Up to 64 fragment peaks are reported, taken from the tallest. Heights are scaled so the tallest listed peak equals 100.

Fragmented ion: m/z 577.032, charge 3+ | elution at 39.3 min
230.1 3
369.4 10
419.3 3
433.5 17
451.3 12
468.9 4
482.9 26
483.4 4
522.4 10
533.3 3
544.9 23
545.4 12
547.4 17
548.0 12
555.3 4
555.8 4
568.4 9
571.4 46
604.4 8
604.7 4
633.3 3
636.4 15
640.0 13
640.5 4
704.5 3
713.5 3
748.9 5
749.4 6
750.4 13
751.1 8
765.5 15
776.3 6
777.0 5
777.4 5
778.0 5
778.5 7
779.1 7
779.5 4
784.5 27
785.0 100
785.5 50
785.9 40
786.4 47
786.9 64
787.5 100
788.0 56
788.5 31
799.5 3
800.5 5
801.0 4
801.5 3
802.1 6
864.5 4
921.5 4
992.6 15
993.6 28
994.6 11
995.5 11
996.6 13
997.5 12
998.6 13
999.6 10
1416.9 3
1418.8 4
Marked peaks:
451.3,y1
522.4,y2
636.4,y3
765.5,y4
864.5,y5
992.6,y6
369.4,b1^2+
482.9,b3^2+
547.4,b4^2+
604.4,b5^2+
640.0,b6^2+
571.4,precursor-18^3+
First choice: (tmtpro)-K(tmtpro)QVENAK(tmtpro) (99%)
Molecular formula: C58[13C]21H136N14[15N]6O21
Matched intensity: 19%
Cleavages seen: 6 of 6
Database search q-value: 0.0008
Organism: Homo sapiens
Observed mass: 1728.074 Da
Residues whose order the peaks leave open: none

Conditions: Derived from Homo sapiens. The study examines changes in RNA-binding proteins in malignant pleural mesothelioma using orthogonal organic phase separation (OOPS). Interfaces (RNA-bound proteins) and inputs (total proteome) of three patient-derived mesothelioma cell lines and healthy primary control cells grown under standard conditions were TMT-multiplexed and analysed, with each deposited result covering all cell lines. Recorded for this sample: material: cultured cells; mixed conditions: mesothelioma patient-derived cell lines 7T, 8T, 13T and healthy primary control cells. Protease: trypsin. Spectra were acquired by CID fragmentation; the instrument was Orbitrap Fusion Lumos. MS2 resolution: low (0.5 m/z tolerance).